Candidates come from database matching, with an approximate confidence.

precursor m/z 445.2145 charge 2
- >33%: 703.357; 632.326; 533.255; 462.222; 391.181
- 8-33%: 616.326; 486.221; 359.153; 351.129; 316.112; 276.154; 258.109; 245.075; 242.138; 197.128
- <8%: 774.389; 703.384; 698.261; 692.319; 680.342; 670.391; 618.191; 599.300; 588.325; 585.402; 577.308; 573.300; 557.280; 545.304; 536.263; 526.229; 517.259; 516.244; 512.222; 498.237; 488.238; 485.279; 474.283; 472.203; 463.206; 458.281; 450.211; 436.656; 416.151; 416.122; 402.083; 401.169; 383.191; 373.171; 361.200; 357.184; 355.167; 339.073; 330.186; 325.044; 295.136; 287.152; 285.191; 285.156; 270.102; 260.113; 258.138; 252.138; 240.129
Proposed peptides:
  DAAVAADEK | confident, 99%
Modifications: none
Theoretical neutral mass: 888.4189 Da
Explained intensity: 56%
Bonds covered: 7 of 8
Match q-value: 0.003
Protein match: DNA-binding protein HU (CCNA_02416, A0A0H3CAE3)
Species: Caulobacter vibrioides
Termini: one end was not made by the enzyme
Residues whose order the peaks leave open: E8-K9
Peak identities: 533.255 y5+ | 632.326 y6+ | 462.222 y4+ | 391.181 y3+ | 703.357 y7+ | 245.075 internal-DE | 258.109 b3+ | 276.154 y2+ | 316.112 internal-ADE | 373.171 y3-H2O+ | 774.389 y8+

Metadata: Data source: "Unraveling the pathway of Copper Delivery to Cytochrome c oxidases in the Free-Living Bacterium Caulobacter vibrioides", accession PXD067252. Sample: Caulobacter vibrioides NA1000. Sample conditions: strain: NA1000; material: whole cells. The digestion used trypsin. Instrument = timsTOF Pro.